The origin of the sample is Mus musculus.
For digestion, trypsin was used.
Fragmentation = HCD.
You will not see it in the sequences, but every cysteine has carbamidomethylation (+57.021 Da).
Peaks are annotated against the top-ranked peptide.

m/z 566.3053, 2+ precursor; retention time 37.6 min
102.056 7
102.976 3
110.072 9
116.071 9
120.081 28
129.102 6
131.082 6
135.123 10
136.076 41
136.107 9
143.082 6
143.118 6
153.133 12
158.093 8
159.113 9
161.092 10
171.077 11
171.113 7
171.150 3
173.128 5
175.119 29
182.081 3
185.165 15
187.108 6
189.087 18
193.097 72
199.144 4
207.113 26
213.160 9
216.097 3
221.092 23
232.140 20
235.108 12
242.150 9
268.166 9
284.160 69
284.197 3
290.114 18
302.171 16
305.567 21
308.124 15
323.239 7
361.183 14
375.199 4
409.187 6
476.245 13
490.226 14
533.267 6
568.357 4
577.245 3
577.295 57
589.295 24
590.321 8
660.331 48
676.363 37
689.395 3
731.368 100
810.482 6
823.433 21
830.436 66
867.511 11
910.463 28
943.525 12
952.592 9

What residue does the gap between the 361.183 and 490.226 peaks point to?
Difference 129.043, in line with glutamate (E) (residue mass 129.043).

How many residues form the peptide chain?
11 residues in total.

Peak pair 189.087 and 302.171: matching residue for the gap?
The step is 113.084; leucine or isoleucine (L/I) has residue mass 113.084 and matches it.

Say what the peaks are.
{"imm. E": 102.06, "internal AA": 143.08, "internal VA-CO": 143.12, "y1-NH3": 158.09, "a2": 161.09, "b2-H2O": 171.08, "internal VA": 171.11, "y1": 175.12, "internal IV-CO": 185.17, "b2": 189.09, "internal IV": 213.16, "y2": 232.14, "internal VAA": 242.15, "b3-H2O": 284.16, "internal IVA": 284.20, "b3": 302.17, "y3": 361.18, "y4": 490.23, "y5": 589.30, "y6": 660.33, "y7": 731.37, "y8": 830.44, "y9": 943.53}

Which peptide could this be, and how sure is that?
STIVAAVEEGR [99%]

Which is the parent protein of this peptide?
Sarcoplasmic/endoplasmic reticulum calcium ATPase 1 (Atp2a1, Q8R429), residues 741 to 751 (not unique: other genes encoding it, 1).

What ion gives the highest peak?
The ion y7 accounts for m/z 731.368: the last 7 residues (AAVEEGR), charge 1+.

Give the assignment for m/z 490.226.
The annotation at m/z 490.226 is y4, which stands for the last 4 residues (EEGR), charge 1+.